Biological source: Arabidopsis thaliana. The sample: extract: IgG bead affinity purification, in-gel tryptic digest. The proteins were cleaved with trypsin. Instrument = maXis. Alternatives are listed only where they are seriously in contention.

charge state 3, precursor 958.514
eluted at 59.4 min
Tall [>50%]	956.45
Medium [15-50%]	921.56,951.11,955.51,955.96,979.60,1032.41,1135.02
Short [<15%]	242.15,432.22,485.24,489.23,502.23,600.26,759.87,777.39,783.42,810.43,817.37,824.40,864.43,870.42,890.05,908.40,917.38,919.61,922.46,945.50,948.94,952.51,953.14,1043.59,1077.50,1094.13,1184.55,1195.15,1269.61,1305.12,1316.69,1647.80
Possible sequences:
1. LQNEDSTEDPPTSGLSGLIPKPPVIIR | strong
Molecular formula: C126H209N33O43; Theoretical neutral mass: 2872.5182 Da; Matched intensity: 31%; Backbone bonds with an ion: 8 of 26; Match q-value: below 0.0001; Order not shown by the fragments: L1-Q2, N3-E4, P10-I19, P20-R27
Fragment annotation: 485.24 -> b4 | 600.26 -> b5 | 917.38 -> b8 | 919.61 -> y8 | 921.56 -> y18++ | 952.51 -> parent-H2O+++ | 1032.41 -> b9 | 1043.59 -> y20++ | 1094.13 -> y21++ | 1195.15 -> y23++ | 1316.69 -> y25++